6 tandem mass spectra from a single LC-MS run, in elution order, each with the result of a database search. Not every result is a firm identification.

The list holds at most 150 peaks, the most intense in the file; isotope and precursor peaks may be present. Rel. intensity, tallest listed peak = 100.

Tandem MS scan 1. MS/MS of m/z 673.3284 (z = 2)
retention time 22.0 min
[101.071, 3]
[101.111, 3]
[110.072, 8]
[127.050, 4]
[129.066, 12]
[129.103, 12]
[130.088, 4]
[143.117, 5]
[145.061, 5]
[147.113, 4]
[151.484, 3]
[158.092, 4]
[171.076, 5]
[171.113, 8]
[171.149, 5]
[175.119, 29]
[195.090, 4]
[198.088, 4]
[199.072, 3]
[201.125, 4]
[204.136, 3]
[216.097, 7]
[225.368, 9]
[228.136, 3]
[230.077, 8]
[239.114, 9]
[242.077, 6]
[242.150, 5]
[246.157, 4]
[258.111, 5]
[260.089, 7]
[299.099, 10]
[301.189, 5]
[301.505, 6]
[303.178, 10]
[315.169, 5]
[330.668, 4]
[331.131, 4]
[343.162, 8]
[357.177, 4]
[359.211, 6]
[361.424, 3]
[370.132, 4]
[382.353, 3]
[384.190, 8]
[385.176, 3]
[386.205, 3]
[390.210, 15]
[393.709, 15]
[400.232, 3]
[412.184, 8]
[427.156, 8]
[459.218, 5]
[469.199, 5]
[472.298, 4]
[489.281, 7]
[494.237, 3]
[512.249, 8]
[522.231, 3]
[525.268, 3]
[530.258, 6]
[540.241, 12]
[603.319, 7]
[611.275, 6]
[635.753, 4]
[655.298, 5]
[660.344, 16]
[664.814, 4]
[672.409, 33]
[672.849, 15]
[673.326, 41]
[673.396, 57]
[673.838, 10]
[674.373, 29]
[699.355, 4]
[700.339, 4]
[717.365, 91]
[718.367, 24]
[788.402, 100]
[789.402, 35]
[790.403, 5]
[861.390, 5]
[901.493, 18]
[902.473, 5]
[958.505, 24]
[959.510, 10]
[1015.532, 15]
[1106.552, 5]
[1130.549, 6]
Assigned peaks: 101.07: a2; 129.07: b2; 158.09: y1-NH3; 175.12: y1; 198.09: b3-H2O; 216.10: b3; 228.14: int(GGL); 230.08: int(GGD); 242.15: int(GLA); 246.16: y2; 303.18: y3; 315.17: int(VSGA); 370.13: b5-NH3; 390.21: y4; 427.16: b6-NH3; 489.28: y5; 540.24: b7-NH3; 611.28: b8-NH3; 664.81: precursor-NH3 2+; 673.33: precursor 2+; 700.34: y8-H2O; 902.47: y10; 1130.55: y13
Candidate: AGSNGGLAGGDVSGAR 95%
Formula: C52H88N20O22

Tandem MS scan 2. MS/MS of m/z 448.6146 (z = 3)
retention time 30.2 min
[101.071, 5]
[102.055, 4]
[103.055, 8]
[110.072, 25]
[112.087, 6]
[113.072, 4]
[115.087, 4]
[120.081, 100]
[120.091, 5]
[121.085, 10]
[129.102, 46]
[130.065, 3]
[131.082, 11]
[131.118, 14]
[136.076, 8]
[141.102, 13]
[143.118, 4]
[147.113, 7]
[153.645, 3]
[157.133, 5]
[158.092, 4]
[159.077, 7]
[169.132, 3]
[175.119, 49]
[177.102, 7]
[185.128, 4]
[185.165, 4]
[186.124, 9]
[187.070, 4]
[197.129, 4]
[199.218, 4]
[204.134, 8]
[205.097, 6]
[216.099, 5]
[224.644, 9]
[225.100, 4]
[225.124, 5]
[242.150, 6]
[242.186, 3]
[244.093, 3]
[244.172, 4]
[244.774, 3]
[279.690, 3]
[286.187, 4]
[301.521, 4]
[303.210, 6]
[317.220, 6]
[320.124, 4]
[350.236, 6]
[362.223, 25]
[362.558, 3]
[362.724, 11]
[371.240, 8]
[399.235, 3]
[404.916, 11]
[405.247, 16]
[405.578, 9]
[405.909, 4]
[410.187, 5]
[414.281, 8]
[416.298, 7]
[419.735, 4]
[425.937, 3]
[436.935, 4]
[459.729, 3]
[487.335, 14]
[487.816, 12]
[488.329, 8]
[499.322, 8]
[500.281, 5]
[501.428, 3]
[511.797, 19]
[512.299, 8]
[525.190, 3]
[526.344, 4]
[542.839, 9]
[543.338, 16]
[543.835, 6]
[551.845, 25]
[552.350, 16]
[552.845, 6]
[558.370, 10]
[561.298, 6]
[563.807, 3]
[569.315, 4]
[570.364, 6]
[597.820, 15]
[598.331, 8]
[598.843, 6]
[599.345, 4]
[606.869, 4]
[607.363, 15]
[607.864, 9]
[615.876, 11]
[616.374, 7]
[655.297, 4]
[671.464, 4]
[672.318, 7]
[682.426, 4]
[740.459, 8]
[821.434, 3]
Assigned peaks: 101.07: immonium Q; 112.09: immonium R-NH3; 120.08: immonium F; 121.09: immonium F iso1; 158.09: y1-NH3; 175.12: y1; 225.12: b2-NH3; 242.15: b2; 350.24: y6 2+; 414.28: y7 2+; 487.82: y8 2+; 526.34: y4-NH3; 543.34: y9-NH3 2+; 543.84: y9-NH3 2+ iso1; 551.85: y9 2+; 552.35: y9 2+ iso1; 607.36: y10-NH3 2+; 607.86: y10-NH3 2+ iso1; 615.88: y10 2+; 616.37: y10 2+ iso1
Candidate: IQQFKGVVIRR 95%
Formula: C61H106N20O14

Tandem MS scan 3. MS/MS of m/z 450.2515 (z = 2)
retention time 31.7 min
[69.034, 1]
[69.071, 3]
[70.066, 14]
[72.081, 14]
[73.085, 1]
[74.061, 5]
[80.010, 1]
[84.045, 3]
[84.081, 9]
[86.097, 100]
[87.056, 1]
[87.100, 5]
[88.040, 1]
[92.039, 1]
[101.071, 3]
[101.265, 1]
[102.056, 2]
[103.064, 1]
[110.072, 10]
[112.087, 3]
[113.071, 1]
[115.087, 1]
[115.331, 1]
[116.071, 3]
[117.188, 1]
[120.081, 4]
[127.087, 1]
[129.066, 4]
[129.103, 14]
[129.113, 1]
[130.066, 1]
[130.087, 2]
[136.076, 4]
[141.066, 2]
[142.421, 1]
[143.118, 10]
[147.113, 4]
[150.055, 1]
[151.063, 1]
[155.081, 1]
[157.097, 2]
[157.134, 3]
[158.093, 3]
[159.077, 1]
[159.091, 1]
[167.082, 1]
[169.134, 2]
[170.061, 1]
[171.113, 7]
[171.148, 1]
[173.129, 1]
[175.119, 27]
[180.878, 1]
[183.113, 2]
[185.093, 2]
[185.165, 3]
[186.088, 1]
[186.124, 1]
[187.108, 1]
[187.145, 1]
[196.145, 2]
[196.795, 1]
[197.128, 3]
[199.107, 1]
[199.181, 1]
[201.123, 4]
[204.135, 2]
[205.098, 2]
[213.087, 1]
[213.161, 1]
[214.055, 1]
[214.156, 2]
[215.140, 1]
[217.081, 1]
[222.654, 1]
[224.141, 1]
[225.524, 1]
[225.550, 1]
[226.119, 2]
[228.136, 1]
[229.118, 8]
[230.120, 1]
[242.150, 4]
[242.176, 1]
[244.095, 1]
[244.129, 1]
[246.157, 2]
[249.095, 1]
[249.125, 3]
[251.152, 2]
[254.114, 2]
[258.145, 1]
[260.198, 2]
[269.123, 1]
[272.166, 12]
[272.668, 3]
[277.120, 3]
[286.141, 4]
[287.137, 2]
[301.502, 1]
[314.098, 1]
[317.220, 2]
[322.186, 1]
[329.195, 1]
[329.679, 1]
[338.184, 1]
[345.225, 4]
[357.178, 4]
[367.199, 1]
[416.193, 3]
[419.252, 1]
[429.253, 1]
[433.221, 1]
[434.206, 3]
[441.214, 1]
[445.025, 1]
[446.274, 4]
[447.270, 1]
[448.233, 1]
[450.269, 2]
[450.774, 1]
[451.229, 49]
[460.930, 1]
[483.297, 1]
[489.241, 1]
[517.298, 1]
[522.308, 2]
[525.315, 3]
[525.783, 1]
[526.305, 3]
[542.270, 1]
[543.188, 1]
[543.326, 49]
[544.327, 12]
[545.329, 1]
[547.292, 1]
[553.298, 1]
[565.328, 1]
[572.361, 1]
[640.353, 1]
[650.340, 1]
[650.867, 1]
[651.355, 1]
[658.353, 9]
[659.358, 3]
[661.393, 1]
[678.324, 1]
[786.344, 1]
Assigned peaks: 70.07: immonium P; 74.06: immonium T; 86.10: immonium L/I; 87.10: immonium L/I iso1; 88.04: immonium D; 101.07: a2; 112.09: immonium R-NH3; 129.07: b2; 129.11: immonium R; 141.07: int(TG-H2O); 143.12: int(GI-CO); 158.09: y1-NH3; 159.08: int(TG); 171.11: int(GI); 175.12: y1; 185.09: int(DP-CO); 199.11: int(PT); 201.12: int(ID-CO); 213.09: int(DP); 214.16: a3; 224.14: b3-H2O; 229.12: int(ID); 230.12: int(ID) iso1; 242.15: b3; 272.17: y5 2+; 272.67: y5 2+ iso1; 286.14: int(GID); 329.68: y6 2+; 345.23: y3; 357.18: b4; 446.27: y4; 525.32: y5-H2O; 543.33: y5; 544.33: y5 iso1; 545.33: y5 iso2; 658.35: y6; 659.36: y6 iso1
Candidate: AGIDPTGLR 50%; alternatively AGIDPVTAR 25%
Different peptides fit this precursor.

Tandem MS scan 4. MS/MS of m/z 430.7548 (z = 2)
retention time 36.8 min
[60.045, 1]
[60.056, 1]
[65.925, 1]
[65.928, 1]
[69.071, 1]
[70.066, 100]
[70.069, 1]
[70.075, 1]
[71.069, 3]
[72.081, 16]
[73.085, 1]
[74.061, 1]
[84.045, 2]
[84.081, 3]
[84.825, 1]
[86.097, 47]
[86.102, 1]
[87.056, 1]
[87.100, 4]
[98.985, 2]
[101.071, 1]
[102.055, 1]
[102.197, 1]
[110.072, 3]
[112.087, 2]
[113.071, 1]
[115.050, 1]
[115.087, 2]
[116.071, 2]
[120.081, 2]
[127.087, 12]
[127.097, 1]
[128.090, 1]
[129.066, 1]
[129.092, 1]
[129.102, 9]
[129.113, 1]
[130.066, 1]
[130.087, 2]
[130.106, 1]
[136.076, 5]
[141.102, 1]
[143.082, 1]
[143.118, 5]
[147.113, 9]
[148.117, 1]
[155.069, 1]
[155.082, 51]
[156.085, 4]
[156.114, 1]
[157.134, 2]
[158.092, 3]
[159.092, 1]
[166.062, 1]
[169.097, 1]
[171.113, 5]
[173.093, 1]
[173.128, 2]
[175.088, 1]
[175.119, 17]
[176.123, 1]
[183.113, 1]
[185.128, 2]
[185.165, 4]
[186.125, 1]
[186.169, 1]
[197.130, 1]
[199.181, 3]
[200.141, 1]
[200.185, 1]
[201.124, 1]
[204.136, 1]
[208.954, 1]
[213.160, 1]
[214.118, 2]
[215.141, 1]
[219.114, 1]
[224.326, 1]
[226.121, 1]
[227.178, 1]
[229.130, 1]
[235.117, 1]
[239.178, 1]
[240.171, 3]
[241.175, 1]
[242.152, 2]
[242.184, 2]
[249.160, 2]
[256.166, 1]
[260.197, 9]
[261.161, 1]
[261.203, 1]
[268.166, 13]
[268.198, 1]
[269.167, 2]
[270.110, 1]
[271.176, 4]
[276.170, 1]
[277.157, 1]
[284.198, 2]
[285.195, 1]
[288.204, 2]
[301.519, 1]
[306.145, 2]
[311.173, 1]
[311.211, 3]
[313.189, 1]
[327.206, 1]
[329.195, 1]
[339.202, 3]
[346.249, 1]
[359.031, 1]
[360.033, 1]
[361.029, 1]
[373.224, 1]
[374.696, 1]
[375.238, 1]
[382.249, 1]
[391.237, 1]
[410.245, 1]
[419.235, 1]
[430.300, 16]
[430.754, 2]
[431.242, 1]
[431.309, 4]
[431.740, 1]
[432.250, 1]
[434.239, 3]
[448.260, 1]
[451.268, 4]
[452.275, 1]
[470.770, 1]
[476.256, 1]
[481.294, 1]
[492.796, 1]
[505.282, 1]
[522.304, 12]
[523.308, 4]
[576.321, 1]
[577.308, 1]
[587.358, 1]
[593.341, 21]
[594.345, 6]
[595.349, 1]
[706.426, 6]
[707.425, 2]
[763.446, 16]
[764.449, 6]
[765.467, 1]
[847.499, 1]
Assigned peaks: 70.07: immonium P; 71.07: immonium P iso1; 86.10: immonium L/I; 87.10: immonium L/I iso1; 112.09: immonium R-NH3; 115.09: int(AA-CO); 127.09: a2; 128.09: a2 iso1; 129.11: immonium R; 136.08: immonium Y; 143.08: int(AA); 143.12: int(GL-CO); 155.08: b2; 156.09: b2 iso1; 157.13: int(LA-CO); 158.09: y1-NH3; 171.11: int(GL); 175.12: y1; 176.12: y1 iso1; 185.13: int(LA); 240.17: a3; 241.18: a3 iso1; 242.15: int(GLA); 249.16: int(YL-CO); 256.17: int(LAA); 268.17: b3; 269.17: b3 iso1; 271.18: y2-NH3; 277.16: int(YL); 288.20: y2; 306.15: int(AAY); 311.21: a4; 313.19: int(GLAA); 339.20: b4; 430.75: precursor 2+; 434.24: y3-NH3; 451.27: y3; 452.28: y3 iso1; 505.28: y4-NH3; 522.30: y4; 523.31: y4 iso1; 593.34: y5; 594.35: y5 iso1; 595.35: y5 iso2; 706.43: y6; 707.43: y6 iso1; 763.45: y7; 764.45: y7 iso1
Candidate: PGLAAYLR 90%
Formula: C40H65N11O10

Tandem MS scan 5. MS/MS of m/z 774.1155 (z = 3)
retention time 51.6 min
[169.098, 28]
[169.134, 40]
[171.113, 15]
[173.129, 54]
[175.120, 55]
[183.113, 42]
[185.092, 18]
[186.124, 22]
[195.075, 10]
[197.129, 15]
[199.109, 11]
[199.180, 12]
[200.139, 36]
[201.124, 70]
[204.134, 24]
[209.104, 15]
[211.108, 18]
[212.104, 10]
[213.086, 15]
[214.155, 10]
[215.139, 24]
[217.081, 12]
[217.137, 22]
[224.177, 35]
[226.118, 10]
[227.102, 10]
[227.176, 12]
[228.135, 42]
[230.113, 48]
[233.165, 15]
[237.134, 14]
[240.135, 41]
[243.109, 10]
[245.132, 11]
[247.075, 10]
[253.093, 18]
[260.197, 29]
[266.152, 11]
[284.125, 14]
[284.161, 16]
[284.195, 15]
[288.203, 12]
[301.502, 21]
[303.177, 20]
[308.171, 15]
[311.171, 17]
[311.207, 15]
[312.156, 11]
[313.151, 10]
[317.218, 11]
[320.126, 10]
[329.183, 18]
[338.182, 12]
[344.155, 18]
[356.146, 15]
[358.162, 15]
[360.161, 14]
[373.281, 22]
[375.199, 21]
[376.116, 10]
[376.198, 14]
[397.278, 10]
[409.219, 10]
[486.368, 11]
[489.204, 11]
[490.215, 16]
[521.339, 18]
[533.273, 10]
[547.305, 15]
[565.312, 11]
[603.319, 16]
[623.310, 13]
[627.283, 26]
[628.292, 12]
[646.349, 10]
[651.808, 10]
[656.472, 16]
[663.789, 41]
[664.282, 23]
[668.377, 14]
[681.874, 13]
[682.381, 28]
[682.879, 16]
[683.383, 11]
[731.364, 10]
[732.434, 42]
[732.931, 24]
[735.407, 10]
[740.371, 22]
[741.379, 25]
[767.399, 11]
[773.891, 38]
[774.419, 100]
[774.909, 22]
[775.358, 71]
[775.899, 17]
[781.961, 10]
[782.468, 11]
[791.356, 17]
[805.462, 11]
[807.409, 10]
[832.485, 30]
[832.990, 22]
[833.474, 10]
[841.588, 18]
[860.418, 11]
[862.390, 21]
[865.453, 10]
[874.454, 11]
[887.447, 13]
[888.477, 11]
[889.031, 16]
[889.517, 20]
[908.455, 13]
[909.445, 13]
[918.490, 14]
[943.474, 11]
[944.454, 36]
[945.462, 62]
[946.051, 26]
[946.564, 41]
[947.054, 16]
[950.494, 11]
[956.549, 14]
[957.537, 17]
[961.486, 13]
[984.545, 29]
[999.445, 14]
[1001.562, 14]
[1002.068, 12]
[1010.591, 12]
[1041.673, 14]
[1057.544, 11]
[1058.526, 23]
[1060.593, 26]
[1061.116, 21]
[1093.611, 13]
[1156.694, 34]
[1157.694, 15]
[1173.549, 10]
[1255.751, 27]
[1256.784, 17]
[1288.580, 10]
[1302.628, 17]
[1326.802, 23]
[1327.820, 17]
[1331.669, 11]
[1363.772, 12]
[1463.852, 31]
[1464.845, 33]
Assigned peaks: no ion series assigned
Candidate: unidentified

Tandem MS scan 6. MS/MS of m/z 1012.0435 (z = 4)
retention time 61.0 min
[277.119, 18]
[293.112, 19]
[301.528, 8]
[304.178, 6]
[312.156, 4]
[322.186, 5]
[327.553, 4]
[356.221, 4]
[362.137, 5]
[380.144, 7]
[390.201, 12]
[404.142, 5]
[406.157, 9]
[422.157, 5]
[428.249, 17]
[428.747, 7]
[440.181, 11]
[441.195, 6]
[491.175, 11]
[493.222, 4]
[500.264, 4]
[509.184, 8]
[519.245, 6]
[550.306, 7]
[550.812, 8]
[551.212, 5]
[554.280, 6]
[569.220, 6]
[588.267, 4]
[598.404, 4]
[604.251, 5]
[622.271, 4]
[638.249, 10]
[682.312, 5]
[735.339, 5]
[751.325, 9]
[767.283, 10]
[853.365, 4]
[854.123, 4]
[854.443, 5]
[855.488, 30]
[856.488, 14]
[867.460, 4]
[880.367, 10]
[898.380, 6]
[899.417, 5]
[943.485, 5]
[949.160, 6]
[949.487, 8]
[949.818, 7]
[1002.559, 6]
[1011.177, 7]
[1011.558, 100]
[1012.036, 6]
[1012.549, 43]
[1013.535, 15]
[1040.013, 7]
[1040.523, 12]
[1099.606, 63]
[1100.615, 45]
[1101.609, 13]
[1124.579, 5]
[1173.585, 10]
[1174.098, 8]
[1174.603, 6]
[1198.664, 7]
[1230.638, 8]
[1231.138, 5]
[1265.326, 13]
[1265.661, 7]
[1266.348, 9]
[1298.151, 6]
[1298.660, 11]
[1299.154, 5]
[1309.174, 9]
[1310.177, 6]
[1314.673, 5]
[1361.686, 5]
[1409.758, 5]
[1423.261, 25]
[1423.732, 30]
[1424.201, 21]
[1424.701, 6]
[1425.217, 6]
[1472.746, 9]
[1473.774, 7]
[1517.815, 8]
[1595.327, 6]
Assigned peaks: no ion series assigned
Candidate: no peptide assigned

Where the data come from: Sample species: Streptomyces peucetius subsp. caesius. Digestion was done with trypsin. The instrument was Q Exactive HF, and the fragmentation method was HCD.